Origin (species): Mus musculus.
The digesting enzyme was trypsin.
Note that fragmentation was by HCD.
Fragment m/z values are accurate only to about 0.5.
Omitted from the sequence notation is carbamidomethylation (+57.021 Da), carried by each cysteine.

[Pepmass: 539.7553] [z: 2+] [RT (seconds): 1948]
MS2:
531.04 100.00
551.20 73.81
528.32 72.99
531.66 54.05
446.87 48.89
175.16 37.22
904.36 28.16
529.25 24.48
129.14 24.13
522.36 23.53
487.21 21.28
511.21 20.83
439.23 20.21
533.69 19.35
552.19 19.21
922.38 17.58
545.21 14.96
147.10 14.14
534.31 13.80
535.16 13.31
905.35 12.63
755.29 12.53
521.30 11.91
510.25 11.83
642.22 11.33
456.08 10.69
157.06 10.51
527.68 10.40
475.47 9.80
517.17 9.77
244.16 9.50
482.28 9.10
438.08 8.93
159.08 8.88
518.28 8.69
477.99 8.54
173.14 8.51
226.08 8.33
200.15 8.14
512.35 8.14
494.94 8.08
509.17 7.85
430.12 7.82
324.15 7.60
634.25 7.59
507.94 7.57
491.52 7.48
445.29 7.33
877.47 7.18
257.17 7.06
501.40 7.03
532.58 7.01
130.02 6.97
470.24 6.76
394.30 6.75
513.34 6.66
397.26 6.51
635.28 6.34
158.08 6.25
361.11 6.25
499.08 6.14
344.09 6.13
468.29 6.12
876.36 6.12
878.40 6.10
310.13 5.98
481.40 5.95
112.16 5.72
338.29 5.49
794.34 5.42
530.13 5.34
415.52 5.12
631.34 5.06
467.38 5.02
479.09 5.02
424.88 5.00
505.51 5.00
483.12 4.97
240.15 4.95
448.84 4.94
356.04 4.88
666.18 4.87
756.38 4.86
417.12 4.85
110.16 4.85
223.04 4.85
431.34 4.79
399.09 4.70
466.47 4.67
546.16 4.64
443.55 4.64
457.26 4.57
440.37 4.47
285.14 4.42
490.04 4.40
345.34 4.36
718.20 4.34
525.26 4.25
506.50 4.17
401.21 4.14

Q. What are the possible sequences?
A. RGAAGDW(kyn)GER
How sure: 0.90
Competing matches: nothing close

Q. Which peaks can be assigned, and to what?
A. 129.14 -> a1, 157.06 -> y1-H2O, 175.16 -> y1, 257.17 -> a3, 285.14 -> b3, 361.11 -> y3, 510.25 -> b6-H2O, 511.21 -> b6-NH3, 512.35 -> b6-NH3 iso1, 528.32 -> b6, 529.25 -> b6 iso1, 531.04 -> precursor-H2O^2, 531.66 -> precursor-NH3^2, 534.31 -> y4-NH3, 551.20 -> y4, 552.19 -> y4 iso1, 666.18 -> y5, 794.34 -> y7, 876.36 -> a9, 904.36 -> b9, 922.38 -> y9

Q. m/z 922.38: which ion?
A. For m/z 922.38, the assignment is y9: the last 9 residues (GAAGDWGER), charge 1+.